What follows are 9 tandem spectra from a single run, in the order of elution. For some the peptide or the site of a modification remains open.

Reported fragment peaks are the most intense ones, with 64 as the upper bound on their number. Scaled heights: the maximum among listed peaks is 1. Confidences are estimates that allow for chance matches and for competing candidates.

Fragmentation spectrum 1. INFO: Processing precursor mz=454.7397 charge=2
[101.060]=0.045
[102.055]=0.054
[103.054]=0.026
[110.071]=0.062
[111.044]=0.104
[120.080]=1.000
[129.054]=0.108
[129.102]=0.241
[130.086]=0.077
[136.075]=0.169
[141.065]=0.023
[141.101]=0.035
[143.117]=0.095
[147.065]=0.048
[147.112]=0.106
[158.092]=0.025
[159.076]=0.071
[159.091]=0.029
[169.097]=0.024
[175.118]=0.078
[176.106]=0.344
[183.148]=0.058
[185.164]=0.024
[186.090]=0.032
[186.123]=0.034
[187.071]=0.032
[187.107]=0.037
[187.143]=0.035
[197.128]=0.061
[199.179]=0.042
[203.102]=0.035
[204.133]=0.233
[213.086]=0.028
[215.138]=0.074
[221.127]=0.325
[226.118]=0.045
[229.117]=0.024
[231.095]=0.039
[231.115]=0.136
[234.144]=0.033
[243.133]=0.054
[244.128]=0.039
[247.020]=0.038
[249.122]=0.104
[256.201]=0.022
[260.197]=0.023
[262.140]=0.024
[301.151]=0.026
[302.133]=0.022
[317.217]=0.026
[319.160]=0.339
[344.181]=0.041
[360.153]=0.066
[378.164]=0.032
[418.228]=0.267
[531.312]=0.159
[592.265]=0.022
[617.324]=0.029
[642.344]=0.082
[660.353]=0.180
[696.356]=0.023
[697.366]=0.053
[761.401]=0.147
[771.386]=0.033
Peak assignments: 147.112 (y1 +K); 319.160 (y2 +D[Carbamidomethyl]); 418.228 (y3 +V); 531.312 (y4 +I); 660.353 (y5 +E); 761.401 (y6 +T); 249.122 (b2 +FT); 378.164 (b3 +E); 129.102 (y1-H2O); 130.086 (y1-NH3); 301.151 (y2-H2O); 302.133 (y2-NH3); 642.344 (y5-H2O); 231.115 (b2-H2O); 360.153 (b3-H2O); 221.127 (a2); 203.102 (int(TE-CO)); 213.086 (int(TE-H2O)); 215.138 (int(EI-CO)); 231.095 (int(TE)); 243.133 (int(EI)); 344.181 (int(TEI)); 102.055 (E immonium); 120.080 (F immonium)
What it could be: {"FTEIVD[Carbamidomethyl]K": "likely, 70%"}

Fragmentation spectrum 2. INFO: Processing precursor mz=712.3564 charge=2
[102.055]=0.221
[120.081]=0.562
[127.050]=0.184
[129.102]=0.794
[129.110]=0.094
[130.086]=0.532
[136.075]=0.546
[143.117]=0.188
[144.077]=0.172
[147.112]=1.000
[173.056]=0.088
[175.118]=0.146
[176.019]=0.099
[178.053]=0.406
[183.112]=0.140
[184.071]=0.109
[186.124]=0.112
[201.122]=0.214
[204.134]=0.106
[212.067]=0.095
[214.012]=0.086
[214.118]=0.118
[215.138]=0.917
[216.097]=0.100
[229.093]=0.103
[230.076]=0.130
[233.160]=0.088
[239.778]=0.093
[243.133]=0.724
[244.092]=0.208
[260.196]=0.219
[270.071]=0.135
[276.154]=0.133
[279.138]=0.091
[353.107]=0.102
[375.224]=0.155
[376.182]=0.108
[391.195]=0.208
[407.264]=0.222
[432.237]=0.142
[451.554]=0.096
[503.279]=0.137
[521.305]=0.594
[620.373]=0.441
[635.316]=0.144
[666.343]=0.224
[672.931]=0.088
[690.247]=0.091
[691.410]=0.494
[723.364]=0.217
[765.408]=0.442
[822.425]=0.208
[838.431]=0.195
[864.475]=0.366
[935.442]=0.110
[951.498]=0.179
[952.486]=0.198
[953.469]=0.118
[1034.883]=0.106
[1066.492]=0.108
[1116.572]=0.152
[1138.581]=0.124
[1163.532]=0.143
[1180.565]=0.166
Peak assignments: 147.112 (y1 +K); 260.196 (y2 +I); 407.264 (y3 +F); 521.305 (y4 +N); 620.373 (y5 +V); 691.410 (y6 +A); 952.486 (y8 +NM[Oxidation]); 1180.565 (y10 +NN); 243.133 (b2 +IE); 129.102 (y1-H2O); 130.086 (y1-NH3); 1116.572 (y10-CH4SO); 215.138 (a2); 186.124 (int(VN-CO)); 214.118 (int(VN)); 216.097 (int(EN-CO)); 229.093 (int(NN)); 244.092 (int(EN)); 102.055 (E immonium); 120.081 (F immonium)
What it could be: {"IENNNM[Oxidation]AVNFIK at M+1": "confident, 99%"}
Bonds covered: 8 of 11
Order not shown by the fragments: I1-E2, N5-M6

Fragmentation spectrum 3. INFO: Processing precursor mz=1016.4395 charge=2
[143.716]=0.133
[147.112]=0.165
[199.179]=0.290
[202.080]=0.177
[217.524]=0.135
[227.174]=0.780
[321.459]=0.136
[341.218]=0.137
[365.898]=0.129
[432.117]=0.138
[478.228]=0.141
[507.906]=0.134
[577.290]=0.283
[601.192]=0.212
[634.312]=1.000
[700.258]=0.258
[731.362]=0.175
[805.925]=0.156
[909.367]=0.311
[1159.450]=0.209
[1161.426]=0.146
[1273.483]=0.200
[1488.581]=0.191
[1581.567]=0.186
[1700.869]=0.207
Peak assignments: 147.112 (y1 +K); 577.290 (y5); 634.312 (y6 +G); 909.367 (y8 +C[Carbamidomethyl]D); 1159.450 (y10 +SY); 1273.483 (y11 +N); 1488.581 (y13 +SQ); 227.174 (b2 +IL); 341.218 (b3 +N); 199.179 (a2); 202.080 (int(NS))
What it could be: {"ILNSDSQNSYC[Carbamidomethyl]DGPGFEK at M+1": "probable, 90%"}
Bonds covered: 9 of 17
Order not shown by the fragments: S4-D5, S6-Q7, S9-Y10, C11-D12, P14-E17

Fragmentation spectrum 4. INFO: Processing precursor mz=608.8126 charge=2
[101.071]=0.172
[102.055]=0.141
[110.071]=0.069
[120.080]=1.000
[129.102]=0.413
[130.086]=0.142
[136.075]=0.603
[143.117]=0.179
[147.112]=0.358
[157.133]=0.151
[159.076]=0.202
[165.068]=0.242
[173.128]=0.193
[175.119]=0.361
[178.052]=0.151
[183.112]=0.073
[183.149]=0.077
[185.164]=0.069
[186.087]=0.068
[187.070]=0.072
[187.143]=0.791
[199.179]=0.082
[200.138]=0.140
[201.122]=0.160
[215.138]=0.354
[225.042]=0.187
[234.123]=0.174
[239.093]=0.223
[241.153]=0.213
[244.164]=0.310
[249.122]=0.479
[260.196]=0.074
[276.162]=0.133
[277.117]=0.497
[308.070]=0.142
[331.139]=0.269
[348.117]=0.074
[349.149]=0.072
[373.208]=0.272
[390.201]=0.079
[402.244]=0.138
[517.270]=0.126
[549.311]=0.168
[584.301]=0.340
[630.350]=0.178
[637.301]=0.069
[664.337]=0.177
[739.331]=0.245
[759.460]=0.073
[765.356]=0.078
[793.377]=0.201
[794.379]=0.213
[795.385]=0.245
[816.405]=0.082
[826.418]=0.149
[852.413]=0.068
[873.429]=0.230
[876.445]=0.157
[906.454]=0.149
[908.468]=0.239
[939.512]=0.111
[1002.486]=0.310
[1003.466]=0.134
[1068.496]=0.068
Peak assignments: 175.119 (y1 +R); 402.244 (y3 +NL); 517.270 (y4 +D); 630.350 (y5 +I); 816.405 (y6 +E[Carbamidomethyl]); 873.429 (y7 +G); 1002.486 (y8 +E); 215.138 (b2 +TL); 187.143 (a2); 102.055 (E immonium)
What it could be: {"TLEGE[Carbamidomethyl]IDNLR": "likely, 70%"}

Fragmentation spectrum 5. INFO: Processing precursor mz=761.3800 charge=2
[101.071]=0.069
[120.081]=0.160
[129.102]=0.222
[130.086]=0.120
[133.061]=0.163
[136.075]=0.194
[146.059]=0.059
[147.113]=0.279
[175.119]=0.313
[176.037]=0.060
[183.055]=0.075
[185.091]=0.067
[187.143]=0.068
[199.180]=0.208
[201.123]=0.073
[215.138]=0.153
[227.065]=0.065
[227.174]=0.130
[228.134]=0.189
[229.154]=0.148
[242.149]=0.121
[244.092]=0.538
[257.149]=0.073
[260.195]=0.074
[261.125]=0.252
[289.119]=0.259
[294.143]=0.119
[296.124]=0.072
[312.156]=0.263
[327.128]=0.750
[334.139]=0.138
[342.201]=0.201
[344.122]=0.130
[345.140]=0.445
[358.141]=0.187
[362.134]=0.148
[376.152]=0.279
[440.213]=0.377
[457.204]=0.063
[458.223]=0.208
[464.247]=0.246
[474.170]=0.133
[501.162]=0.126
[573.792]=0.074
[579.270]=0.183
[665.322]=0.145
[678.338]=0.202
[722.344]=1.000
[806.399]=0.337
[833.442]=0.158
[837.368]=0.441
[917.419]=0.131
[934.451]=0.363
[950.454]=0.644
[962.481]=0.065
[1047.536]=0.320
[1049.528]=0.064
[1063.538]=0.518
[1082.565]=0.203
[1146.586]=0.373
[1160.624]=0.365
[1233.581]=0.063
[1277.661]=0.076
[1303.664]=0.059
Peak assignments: 175.119 (y1 +R); 665.322 (y5); 722.344 (y6 +G); 837.368 (y7 +D); 950.454 (y8 +L); 1063.538 (y9 +I); 1277.661 (y11 +TL); 244.092 (b2 +DQ); 345.140 (b3 +T); 458.223 (b4 +L); 227.065 (b2-NH3); 327.128 (b3-H2O); 440.213 (b4-H2O); 187.143 (int(TL-CO)); 199.180 (int(LI-CO)); 215.138 (int(TL)); 227.174 (int(LI)); 342.201 (int(ILD)); 101.071 (Q immonium); 136.075 (Y immonium)
What it could be: {"DQTLILDGPTYER at M+1": "probable, 90%"}
Bonds covered: 8 of 12
Order not shown by the fragments: D1-Q2, P9-E12

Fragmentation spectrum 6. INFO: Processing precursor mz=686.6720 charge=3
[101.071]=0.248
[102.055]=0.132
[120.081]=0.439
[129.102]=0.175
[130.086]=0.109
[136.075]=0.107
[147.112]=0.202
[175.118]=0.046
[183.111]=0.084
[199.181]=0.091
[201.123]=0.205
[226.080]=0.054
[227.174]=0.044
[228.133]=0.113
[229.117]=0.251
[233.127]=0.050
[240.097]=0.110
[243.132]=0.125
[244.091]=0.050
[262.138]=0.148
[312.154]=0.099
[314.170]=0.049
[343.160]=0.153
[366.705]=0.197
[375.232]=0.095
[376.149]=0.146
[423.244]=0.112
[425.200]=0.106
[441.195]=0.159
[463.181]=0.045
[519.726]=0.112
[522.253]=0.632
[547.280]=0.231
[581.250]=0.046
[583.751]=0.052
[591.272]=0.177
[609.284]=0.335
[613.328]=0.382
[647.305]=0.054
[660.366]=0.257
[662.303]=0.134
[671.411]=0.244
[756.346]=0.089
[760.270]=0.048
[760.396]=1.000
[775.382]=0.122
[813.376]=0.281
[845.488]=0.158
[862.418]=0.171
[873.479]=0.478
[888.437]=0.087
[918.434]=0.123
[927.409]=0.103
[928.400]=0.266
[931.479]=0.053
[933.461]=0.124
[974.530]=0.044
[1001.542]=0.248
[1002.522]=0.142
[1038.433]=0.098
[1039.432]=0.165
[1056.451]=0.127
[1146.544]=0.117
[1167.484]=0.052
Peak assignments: 147.112 (y1 +K); 262.138 (y2 +D); 425.200 (y3 +Y); 522.253 (y4 +P); 609.284 (y5 +S); 756.346 (y6 +F); 813.376 (y7 +G); 928.400 (y8 +N[Deamidated]); 1056.451 (y9 +Q); 227.174 (b2 +II); 613.328 (b5 +RDD); 760.396 (b6 +F); 873.479 (b7 +L); 1001.542 (b8 +Q); 129.102 (y1-H2O); 130.086 (y1-NH3); 591.272 (y5-H2O); 1039.432 (y9-NH3); 519.726 (y9-H2O++); 1167.484 (y10-NH3); 583.751 (y10-H2O++); 199.181 (a2); 845.488 (a7); 244.091 (int(QN[Deamidated])); 376.149 (int(PYD)); 463.181 (int(SPYD)); 101.071 (Q immonium); 120.081 (F immonium); 136.075 (Y immonium)
What it could be: {"IIRDDFLQQN[Deamidated]GFSPYDK at M+1": "probable, 90%"}
Bonds covered: 13 of 16
Order not shown by the fragments: R3-D5

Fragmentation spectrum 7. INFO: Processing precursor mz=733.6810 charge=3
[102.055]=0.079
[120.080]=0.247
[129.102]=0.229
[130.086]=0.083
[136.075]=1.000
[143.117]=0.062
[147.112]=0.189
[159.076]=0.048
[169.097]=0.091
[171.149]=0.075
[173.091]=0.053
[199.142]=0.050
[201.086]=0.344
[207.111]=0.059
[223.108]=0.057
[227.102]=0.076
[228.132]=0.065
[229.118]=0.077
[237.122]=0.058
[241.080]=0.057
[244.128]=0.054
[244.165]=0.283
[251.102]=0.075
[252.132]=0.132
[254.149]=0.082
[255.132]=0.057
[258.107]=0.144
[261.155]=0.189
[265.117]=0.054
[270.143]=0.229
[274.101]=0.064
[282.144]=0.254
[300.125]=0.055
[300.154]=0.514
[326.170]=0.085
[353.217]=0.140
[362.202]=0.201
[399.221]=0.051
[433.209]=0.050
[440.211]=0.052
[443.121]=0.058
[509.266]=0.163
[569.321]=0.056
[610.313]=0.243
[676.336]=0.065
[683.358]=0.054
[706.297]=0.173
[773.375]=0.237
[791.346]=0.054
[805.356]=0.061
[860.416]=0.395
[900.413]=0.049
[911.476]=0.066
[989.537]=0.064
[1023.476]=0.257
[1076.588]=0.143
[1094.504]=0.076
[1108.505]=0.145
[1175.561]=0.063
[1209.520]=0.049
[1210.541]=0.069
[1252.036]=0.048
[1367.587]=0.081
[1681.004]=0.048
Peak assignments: 147.112 (y1 +K); 261.155 (y2 +N); 362.202 (y3 +T); 509.266 (y4 +F); 610.313 (y5 +T); 773.375 (y6 +Y); 860.416 (y7 +S); 1023.476 (y8 +Y); 1094.504 (y9 +A); 1209.520 (y10 +D); 1367.587 (y12 +SA); 900.413 (y16++); 201.086 (b2 +EA); 300.154 (b3 +V); 399.221 (b4 +V); 1175.561 (b12); 129.102 (y1-H2O); 130.086 (y1-NH3); 244.128 (y2-NH3); 282.144 (b3-H2O); 102.055 (a1); 173.091 (a2); 159.076 (int(SA)); 169.097 (int(PA)); 171.149 (int(VV-CO)); 199.142 (int(VV)); 223.108 (int(YS-CO)); 237.122 (int(TY-CO)); 251.102 (int(YS)); 252.132 (int(PAT-H2O)); 258.107 (int(ADA)); 265.117 (int(TY)); 270.143 (int(PAT)); 274.101 (int(SAD)); 120.080 (F immonium); 136.075 (Y immonium)
What it could be: {"EAVVPATYSADAYSYTFTNK at M+1": "confident, 99%"}
Bonds covered: 14 of 19
Order not shown by the fragments: E1-A2, P5-Y8, S9-A10

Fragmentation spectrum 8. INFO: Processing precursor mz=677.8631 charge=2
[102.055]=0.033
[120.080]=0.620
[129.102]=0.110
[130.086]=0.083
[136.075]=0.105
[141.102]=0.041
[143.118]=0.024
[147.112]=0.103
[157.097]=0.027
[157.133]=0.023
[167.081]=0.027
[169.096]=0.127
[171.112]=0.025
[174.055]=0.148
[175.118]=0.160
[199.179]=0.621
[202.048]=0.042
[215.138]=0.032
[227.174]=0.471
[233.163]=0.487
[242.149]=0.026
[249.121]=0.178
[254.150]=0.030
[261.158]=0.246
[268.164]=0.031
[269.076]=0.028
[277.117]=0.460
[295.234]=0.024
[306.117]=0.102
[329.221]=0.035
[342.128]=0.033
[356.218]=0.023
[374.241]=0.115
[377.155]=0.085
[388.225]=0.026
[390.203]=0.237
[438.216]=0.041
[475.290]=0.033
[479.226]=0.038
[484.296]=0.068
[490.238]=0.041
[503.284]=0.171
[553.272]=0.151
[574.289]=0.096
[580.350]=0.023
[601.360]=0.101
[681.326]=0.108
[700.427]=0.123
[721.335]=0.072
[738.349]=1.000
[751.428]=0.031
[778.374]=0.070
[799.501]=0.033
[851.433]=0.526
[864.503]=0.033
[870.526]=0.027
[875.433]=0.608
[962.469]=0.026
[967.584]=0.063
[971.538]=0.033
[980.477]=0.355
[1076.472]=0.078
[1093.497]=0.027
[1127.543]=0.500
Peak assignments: 175.118 (y1 +R); 390.203 (y4 +GSA); 553.272 (y5 +Y); 681.326 (y6 +Q); 738.349 (y7 +G); 851.433 (y8 +I); 980.477 (y9 +E); 1127.543 (y10 +F); 227.174 (b2 +LL); 374.241 (b3 +F); 503.284 (b4 +E); 962.469 (y9-H2O); 199.179 (a2); 475.290 (a4); 143.118 (int(IG-CO)); 171.112 (int(IG)); 233.163 (int(LF-CO)); 249.121 (int(FE-CO)); 261.158 (int(LF)); 277.117 (int(FE)); 102.055 (E immonium); 120.080 (F immonium); 136.075 (Y immonium)
What it could be: {"LLFEIGQYGSAR at M+1": "confident, 99%"}
Bonds covered: 8 of 11
Order not shown by the fragments: G9-A11

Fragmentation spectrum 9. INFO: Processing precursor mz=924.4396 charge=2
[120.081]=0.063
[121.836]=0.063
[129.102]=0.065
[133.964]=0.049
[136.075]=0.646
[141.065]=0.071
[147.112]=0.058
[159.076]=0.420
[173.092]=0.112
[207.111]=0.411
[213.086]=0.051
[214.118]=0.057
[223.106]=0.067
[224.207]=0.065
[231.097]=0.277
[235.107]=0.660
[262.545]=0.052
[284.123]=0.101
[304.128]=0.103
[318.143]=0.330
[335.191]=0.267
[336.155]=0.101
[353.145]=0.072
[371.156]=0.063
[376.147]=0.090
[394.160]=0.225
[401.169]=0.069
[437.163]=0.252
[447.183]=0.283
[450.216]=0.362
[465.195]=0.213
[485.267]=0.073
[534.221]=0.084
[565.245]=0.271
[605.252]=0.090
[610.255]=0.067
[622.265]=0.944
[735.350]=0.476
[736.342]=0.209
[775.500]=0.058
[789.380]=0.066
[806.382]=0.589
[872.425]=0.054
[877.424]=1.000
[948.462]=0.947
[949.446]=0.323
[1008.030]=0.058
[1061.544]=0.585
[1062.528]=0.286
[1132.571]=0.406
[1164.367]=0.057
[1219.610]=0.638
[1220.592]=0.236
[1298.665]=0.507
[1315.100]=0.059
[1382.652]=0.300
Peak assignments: 147.112 (y1 +K); 335.191 (y3 +ST); 450.216 (y4 +D); 565.245 (y5 +D); 622.265 (y6 +G); 735.350 (y7 +I); 806.382 (y8 +A); 877.424 (y9 +A); 948.462 (y10 +A); 1061.544 (y11 +L); 1132.571 (y12 +A); 1219.610 (y13 +S); 235.107 (b2 +YA); 336.155 (b3 +T); 465.195 (b4 +E); 129.102 (y1-H2O); 318.143 (b3-H2O); 447.183 (b4-H2O); 610.255 (b5-H2O); 207.111 (a2); 141.065 (int(SA-H2O)); 159.076 (int(SA)); 173.092 (int(AT)); 213.086 (int(TE-H2O)); 214.118 (int(AAA)); 231.097 (int(TE)); 376.147 (int(TEY-H2O)); 394.160 (int(TEY)); 136.075 (Y immonium)
What it could be: {"YATEYSALAAAIGDDSTK at M+1": "confident, 99%"}
Bonds covered: 15 of 17
Order not shown by the fragments: Y1-A2, S16-T17

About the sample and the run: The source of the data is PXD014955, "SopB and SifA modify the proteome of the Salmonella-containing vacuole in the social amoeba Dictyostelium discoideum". The study's record names Dictyostelium discoideum and Salmonella enterica subsp. enterica serovar Typhimurium str. 14028S. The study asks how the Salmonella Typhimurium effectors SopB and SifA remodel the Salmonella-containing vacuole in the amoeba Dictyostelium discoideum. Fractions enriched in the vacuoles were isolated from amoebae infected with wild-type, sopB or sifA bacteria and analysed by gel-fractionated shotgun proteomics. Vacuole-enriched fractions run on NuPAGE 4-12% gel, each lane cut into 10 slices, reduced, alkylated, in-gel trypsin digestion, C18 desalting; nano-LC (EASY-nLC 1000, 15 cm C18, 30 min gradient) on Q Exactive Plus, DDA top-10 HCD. Recorded for this sample: fraction: gel slice 4. The proteins had been digested by trypsin. Precursor fragmentation: HCD.